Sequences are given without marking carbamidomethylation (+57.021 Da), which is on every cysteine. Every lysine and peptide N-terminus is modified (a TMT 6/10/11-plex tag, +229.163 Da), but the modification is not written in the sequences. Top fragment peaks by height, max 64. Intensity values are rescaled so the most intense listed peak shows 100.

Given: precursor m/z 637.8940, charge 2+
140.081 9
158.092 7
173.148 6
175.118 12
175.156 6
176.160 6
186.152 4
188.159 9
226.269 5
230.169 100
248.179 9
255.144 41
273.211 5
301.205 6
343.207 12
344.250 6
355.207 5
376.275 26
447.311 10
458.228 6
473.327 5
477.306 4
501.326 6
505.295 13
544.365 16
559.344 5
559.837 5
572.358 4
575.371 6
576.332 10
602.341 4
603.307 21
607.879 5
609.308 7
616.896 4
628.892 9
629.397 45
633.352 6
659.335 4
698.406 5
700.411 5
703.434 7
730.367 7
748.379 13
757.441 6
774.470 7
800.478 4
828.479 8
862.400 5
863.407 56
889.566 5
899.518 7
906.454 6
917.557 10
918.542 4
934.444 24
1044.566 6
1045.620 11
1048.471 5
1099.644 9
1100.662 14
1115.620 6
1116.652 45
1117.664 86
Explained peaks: 376.275 (y1); 447.311 (y2); 575.371 (y3); 917.557 (y6); 700.411 (b4); 828.479 (b5); 899.518 (b6); 800.478 (a5); 628.892 (precursor-H2O 2+); 230.169 (tag ion)
Leading candidate: QLQTQAK
How sure: 0.85
Next best: nothing close
Modifications: only the fixed ones
Molecular formula: C50[13C]8H101N13[15N]2O16
Calculated mass: 1273.7760 Da
Intensity explained: 22%
Cleavages seen: 4 of 6
Source protein: Centrosomal protein of 89 kDa (CEP89, Q96ST8)
Protein positions: 425-431
Organism: Homo sapiens
Order taken from the database: L2-T4

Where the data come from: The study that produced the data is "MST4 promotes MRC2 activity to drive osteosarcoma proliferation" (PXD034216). The sample material stems from Homo sapiens. The protease here was trypsin. The peptide ions were fragmented by HCD; the mass spectrometer was Orbitrap Fusion.